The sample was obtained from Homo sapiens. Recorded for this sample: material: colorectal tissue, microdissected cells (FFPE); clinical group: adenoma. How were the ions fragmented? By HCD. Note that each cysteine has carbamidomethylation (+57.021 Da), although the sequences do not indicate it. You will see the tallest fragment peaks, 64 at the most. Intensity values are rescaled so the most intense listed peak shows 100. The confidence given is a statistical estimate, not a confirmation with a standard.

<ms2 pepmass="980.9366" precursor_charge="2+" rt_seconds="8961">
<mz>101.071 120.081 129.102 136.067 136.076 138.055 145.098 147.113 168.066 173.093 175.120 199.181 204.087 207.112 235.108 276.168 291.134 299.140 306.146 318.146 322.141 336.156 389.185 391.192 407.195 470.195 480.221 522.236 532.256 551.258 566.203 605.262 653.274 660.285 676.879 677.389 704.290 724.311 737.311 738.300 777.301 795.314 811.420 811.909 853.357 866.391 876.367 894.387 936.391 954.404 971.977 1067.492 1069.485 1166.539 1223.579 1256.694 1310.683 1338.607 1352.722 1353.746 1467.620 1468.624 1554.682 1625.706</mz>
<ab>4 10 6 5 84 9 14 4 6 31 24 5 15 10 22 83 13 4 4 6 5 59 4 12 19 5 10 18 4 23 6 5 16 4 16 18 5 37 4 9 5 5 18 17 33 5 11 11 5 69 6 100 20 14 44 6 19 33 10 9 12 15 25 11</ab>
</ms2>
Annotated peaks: [(1067.492, "y9"), (136.076, "imm Y"), (276.168, "y2"), (954.404, "y8"), (336.156, "b3"), (1223.579, "y11"), (724.311, "y6"), (1338.607, "y12"), (853.357, "y7"), (173.093, "b2"), (1554.682, "y14"), (175.120, "y1"), (235.108, "internal-AY"), (407.195, "b4"), (522.236, "y4"), (653.274, "y5"), (145.098, "a2"), (1166.539, "y10"), (391.192, "y3"), (1625.706, "y15"), (876.367, "b9-H2O"), (894.387, "b9"), (207.112, "internal-AY-CO"), (738.300, "b7"), (318.146, "b3-H2O"), (936.391, "y8-H2O"), (322.141, "internal-YAS"), (777.301, "b8-H2O"), (605.262, "b6-H2O"), (795.314, "b8"), (866.391, "a9"), (389.185, "b4-H2O"), (306.146, "internal-AYA")]
Proposed sequence: TAYASEDGVLTEAMMDTR (99%)
Molecular formula: C80H129N21O32S2 | Calculated mass: 1959.8554 Da | Matched intensity: 73% | Source protein: ATPase family AAA domain-containing protein 3A (ATAD3A, Q9NVI7) | Taxon: Homo sapiens | Precursor neutral mass: 1959.859 Da | Residues whose order the peaks leave open: T1-A2, S5-E6